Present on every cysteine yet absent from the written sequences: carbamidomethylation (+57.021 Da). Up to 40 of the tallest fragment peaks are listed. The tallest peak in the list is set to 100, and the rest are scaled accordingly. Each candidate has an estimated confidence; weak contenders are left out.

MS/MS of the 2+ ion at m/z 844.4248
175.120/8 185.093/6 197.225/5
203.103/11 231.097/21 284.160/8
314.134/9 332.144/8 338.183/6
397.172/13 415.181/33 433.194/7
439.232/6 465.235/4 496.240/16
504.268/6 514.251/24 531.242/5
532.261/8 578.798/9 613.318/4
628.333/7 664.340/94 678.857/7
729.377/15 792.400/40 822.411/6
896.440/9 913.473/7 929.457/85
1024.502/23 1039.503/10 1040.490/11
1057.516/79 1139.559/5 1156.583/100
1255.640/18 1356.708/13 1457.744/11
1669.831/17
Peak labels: y_1 +R 175.120, y_2 +Y 338.183, y_3 +T 439.232, y_5 +PQ 664.340, y_6 +Q 792.400, y_7 +H 929.457, y_7^2 465.235, y_8 +Q 1057.516, y_9 +V 1156.583, y_9^2 578.798, y_10 +V 1255.640, y_10^2 628.333, y_11 +T 1356.708, y_11^2 678.857, y_12 +T 1457.744, y_12^2 729.377, b_2 +TE 231.097, b_3 +T 332.144, b_4 +T 433.194, b_5 +V 532.261, b_8 +VQH 896.440, b_9 +Q 1024.502, y_8-H2O 1039.503, y_8-NH3 1040.490, y_9-NH3 1139.559, b_3-H2O 314.134, b_4-H2O 415.181, b_5-H2O 514.251, b_6-H2O 613.318, a_2 203.103, a_5 504.268
Leading candidate: TETTVVQHQPQTYR
Certainty: 99%
Mods: none | Precursor mass error: +1.5 ppm | Matched intensity: 89% | Cleavages seen: 11 of 13 | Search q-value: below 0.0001 | Species: Sordaria macrospora | Measured neutral mass: 1686.835 Da | Residues whose order the peaks leave open: T1-E2, P10-Q11

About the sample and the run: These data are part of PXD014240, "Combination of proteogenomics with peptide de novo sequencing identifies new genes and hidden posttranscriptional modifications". The specimen is from Sordaria macrospora. The sample: strain: R19027 (wild type); genotype: wild type; genome: PRJNA391581; material: mycelium; time: 7 days; medium: BMM liquid medium; method: trypsin digestion, pH 8. Cleaved with trypsin.